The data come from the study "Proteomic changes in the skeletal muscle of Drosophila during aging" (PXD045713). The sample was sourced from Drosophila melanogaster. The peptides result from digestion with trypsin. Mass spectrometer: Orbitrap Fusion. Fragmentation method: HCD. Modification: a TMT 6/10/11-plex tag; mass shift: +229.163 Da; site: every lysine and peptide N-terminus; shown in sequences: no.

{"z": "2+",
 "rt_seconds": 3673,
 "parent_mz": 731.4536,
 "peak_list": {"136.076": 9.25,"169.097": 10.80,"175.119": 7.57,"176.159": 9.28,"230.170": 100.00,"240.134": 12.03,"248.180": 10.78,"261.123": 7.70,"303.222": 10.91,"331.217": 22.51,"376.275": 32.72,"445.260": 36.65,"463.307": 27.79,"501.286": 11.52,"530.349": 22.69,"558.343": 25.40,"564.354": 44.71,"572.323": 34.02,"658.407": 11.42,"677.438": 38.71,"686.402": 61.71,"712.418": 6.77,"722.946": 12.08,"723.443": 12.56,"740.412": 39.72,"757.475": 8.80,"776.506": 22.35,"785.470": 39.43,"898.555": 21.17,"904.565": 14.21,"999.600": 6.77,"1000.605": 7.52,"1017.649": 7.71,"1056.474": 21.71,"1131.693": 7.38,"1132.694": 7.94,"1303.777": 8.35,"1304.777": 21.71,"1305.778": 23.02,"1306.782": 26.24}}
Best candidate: TNLQVITSK, almost certain, 99%
Chemical formula: C59[13C]8H118N14[15N]2O19
Calculated monoisotopic mass: 1460.8968 Da
Precursor error: -2.9 ppm
Matched intensity: 70%
Backbone bonds with an ion: 8 of 8
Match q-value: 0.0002
Residues the ladder does not order: none
Annotated peaks: [(376.275, "y1"), (463.307, "y2"), (564.354, "y3"), (677.438, "y4"), (776.506, "y5"), (904.565, "y6"), (1017.649, "y7"), (1131.693, "y8"), (331.217, "b1"), (445.260, "b2"), (558.343, "b3"), (686.402, "b4"), (785.470, "b5"), (898.555, "b6"), (999.600, "b7"), (303.222, "a1"), (530.349, "a3"), (658.407, "a4"), (757.475, "a5"), (722.946, "prec-NH3++"), (230.170, "cleaved tag"), (723.443, "prec-NH3++ M+1"), (1000.605, "b7 M+1"), (1132.694, "y8 M+1")]